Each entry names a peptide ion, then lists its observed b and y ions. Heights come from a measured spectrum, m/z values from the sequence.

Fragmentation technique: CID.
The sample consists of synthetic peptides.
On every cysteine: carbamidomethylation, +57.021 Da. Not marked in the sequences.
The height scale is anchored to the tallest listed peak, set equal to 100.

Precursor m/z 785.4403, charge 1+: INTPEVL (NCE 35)
329.1819 | 3.3 b3; 426.2347 | 3.3 b4; 457.2657 | 100.0 y4; 555.2773 | 11.7 b5; 558.3134 | 43.3 y5; 654.3457 | 80.0 b6; 672.3563 | 3.3 y6

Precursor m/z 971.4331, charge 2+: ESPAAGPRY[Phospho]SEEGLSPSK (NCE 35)
331.1976 | 32.0 y3; 385.1718 | 2.0 b4; 418.2296 | 21.0 y4; 456.2089 | 2.0 b5; 467.2298 | 2.0 y9²⁺; 513.2303 | 2.0 b6; 531.3137 | 4.0 y5; 588.3351 | 21.0 y6;
588.7446 | 2.0 y10²⁺; 610.2831 | 2.0 b7; 613.2479 | 2.0 b11²⁺; 666.7952 | 2.0 y11²⁺; 677.7692 | 5.0 b12²⁺; 706.2799 | 5.0 b13²⁺; 715.3216 | 7.0 y12²⁺; 717.3777 | 20.0 y7;
743.8323 | 33.0 y13²⁺; 762.8220 | 3.0 b14²⁺; 766.3842 | 5.0 b8; 779.3509 | 35.0 y14²⁺; 806.3380 | 6.0 b15²⁺; 814.8694 | 19.0 y15²⁺; 846.4203 | 6.0 y8; 854.8643 | 5.0 b16²⁺;
863.3958 | 100.0 y16²⁺; 898.3804 | 20.0 b17²⁺; 906.9118 | 73.0 y17²⁺; 933.4524 | 8.0 y9; 1009.4139 | 2.0 b9; 1096.4459 | 6.0 b10; 1176.4821 | 2.0 y10; 1225.4885 | 4.0 b11;
1354.5311 | 6.0 b12; 1429.6359 | 2.0 y12; 1486.6573 | 11.0 y13; 1524.6366 | 7.0 b14; 1557.6945 | 7.0 y14; 1611.6687 | 3.0 b15; 1708.7214 | 2.0 b16; 1795.7534 | 7.0 b17;
1812.8164 | 1.0 y17

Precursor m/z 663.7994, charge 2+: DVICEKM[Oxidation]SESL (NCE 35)
215.1026 | 10.0 b2; 219.1339 | 23.0 y2; 328.1867 | 14.0 b3; 348.1765 | 3.0 y3; 435.2086 | 4.0 y4; 488.2173 | 6.0 b4; 490.2148 | 3.0 b8²⁺; 500.2097 | 12.0 y8²⁺;
554.7361 | 21.0 b9²⁺; 556.7518 | 100.0 y9²⁺; 582.2440 | 6.0 y5; 598.2521 | 57.0 b10²⁺; 606.2859 | 8.0 y10²⁺; 617.2599 | 13.0 b5; 710.3389 | 20.0 y6; 745.3549 | 4.0 b6;
839.3815 | 20.0 y7; 892.3903 | 13.0 b7; 979.4223 | 13.0 b8; 999.4122 | 58.0 y8; 1108.4650 | 87.0 b9; 1112.4962 | 8.0 y9; 1195.4969 | 5.0 b10

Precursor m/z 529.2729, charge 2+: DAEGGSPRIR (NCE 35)
175.1190 | 4.0 y1; 187.0713 | 2.0 b2; 288.2030 | 2.0 y2; 314.6981 | 1.0 y5²⁺; 343.2088 | 1.0 y6²⁺; 371.7196 | 36.0 y7²⁺; 436.2408 | 6.0 y8²⁺; 471.7594 | 100.0 y9²⁺;
517.1889 | 1.0 b6; 541.3569 | 3.0 y4; 685.4104 | 1.0 y6; 742.4318 | 3.0 y7; 770.3428 | 2.0 b8; 883.4268 | 5.0 b9

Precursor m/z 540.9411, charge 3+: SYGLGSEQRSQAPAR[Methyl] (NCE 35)
251.1026 | 8.0 b2; 308.1241 | 16.0 b3; 357.2245 | 2.0 y3; 400.2303 | 3.0 y7²⁺; 421.2082 | 9.0 b4; 428.2616 | 3.0 y4; 464.2596 | 6.0 y8²⁺; 478.2296 | 1.0 b5;
489.7356 | 1.0 b9²⁺; 528.7809 | 10.0 y9²⁺; 572.2969 | 11.0 y10²⁺; 597.2809 | 3.0 b11²⁺; 600.8076 | 39.0 y11²⁺; 632.7994 | 2.0 b12²⁺; 657.3497 | 10.0 y12²⁺; 685.8604 | 100.0 y13²⁺